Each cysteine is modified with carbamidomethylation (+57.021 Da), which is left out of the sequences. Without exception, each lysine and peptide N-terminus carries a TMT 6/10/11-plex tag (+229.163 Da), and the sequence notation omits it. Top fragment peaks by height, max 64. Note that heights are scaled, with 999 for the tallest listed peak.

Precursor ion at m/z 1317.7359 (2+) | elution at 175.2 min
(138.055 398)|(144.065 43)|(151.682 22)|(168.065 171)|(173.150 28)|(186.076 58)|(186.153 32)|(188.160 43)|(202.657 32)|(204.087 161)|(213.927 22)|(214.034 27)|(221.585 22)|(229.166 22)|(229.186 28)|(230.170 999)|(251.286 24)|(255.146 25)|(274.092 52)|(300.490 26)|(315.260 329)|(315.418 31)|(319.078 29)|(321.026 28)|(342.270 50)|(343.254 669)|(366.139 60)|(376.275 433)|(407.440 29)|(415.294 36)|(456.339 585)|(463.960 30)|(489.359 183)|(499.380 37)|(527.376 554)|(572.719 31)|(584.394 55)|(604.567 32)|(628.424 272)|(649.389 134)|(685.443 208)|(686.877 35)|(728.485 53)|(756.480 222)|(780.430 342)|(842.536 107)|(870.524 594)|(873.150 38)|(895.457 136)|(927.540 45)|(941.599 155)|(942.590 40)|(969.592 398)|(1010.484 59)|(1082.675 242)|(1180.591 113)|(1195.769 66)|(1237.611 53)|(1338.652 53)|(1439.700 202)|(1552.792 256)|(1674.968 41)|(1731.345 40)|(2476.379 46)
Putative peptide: ILATGANVILTTGGIDDMCLK
Confidence in the match: confident, 99%
Modifications: only the fixed ones
Chemical formula: C109[13C]8H202N26[15N]2O35S2
Share of listed intensity explained: 78%
Protein match: T-complex protein 1 subunit alpha (TCP1, P17987)
Organism: Homo sapiens
Neutral mass: 2633.457 Da
Stretches of unproven order: G14-I15
Peak identities:
- whole tag, 230.17
- a1, 315.26
- b1, 343.25
- y1, 376.28
- b2, 456.34
- y2, 489.36
- a3, 499.38
- b3, 527.38
- b4, 628.42
- y3, 649.39
- b5, 685.44
- a6, 728.49
- b6, 756.48
- y4, 780.43
- b7, 870.52
- y5, 895.46
- a8, 941.60
- b8, 969.59
- y6, 1010.48
- b9, 1082.68
- y8, 1180.59
- b10, 1195.77
- y9, 1237.61
- y10, 1338.65
- y11, 1439.70
- y12, 1552.79

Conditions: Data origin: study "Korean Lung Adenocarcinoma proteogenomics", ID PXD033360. Taxonomy: Homo sapiens. Experimental condition: material: lung tissue; clinical group: never-smoker lung adenocarcinoma without EGFR or ALK alteration; extract: tryptic peptides, high-pH reversed-phase fraction, global proteome; fraction: 20. The digesting enzyme was trypsin. Spectra were recorded on Q Exactive using HCD fragmentation.